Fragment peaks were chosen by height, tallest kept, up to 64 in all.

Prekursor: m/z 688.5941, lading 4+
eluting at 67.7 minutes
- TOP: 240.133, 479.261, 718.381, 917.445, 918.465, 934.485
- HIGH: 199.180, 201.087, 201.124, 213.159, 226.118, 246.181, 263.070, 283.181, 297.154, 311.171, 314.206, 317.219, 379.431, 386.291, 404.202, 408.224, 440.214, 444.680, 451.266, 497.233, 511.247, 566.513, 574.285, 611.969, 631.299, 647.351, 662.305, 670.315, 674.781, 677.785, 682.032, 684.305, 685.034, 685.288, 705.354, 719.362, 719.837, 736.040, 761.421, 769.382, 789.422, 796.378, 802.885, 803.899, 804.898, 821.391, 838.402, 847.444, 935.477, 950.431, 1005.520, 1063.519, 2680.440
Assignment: APAPAAPAAAEPQAEAPAAAASSEQSVAVK with a sodium ion in place of a proton (+21.982 Da) (unlocalised)
Reliability: 0.40
Observed mass: 2750.347 Da
Peak assignments: 918.465 (b11), 934.485 (y9), 240.133 (b3), 479.261 (b6), 917.445 (y19²⁺), 718.381 (b9), 804.898 (y17²⁺), 226.118 (internal PQ), 789.422 (b10), 847.444 (y8), 311.171 (internal APAA), 408.224 (b5), 647.351 (b8), 796.378 (y17-NH3²⁺), 317.219 (y3), 769.382 (y16²⁺), 1005.520 (y10), 201.087 (internal AE), 440.214 (internal PAAAE), 451.266 (a6), 297.154 (internal PQA), 246.181 (y2)

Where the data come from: Sample source (organism): Mus musculus. The sample: material: retina; genotype: Pde6b rd10 homozygous; health: retinitis pigmentosa model; time: postnatal day 38; setting: dark rearing to postnatal day 28, then cyclic light rearing for 9 days; sex: female. Cleavage enzyme: trypsin. Fragment spectra were generated by HCD and measured on Q Exactive.